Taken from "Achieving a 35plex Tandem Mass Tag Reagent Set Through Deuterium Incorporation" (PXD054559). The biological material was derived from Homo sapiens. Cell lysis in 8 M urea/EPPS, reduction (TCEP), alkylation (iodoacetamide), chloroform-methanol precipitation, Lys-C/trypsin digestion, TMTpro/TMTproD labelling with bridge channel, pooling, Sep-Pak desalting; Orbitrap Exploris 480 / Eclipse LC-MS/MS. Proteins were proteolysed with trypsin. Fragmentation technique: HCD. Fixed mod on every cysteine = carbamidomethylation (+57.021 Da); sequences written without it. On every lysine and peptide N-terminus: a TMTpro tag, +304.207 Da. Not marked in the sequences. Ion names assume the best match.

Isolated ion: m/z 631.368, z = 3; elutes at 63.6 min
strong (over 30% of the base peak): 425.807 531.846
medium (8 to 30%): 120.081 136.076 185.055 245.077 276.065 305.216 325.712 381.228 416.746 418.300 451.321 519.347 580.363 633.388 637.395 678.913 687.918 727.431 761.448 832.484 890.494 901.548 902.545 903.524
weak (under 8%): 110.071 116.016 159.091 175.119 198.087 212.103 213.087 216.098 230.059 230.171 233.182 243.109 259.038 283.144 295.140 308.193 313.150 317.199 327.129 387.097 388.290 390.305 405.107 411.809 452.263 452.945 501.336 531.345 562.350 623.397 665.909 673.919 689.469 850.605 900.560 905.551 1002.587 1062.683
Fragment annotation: 120.081 imm F, 136.076 imm Y, 305.216 whole tag, 390.305 a1, 418.300 b1, 451.321 y1, 501.336 b2-H2O, 519.347 b2, 562.350 y2-H2O, 580.363 y2, 633.388 b3, 727.431 y3, 761.448 b4, 832.484 b5, 890.494 y4, 903.524 b6, 1002.587 b7
Best hit: ITNQAAVYFEK
Chance of being right: 90%
Other contenders: none
Share of listed intensity explained: 32%; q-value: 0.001; Protein: Stress-induced-phosphoprotein 1 (STIP1, P31948); Observed mass: 1891.082 Da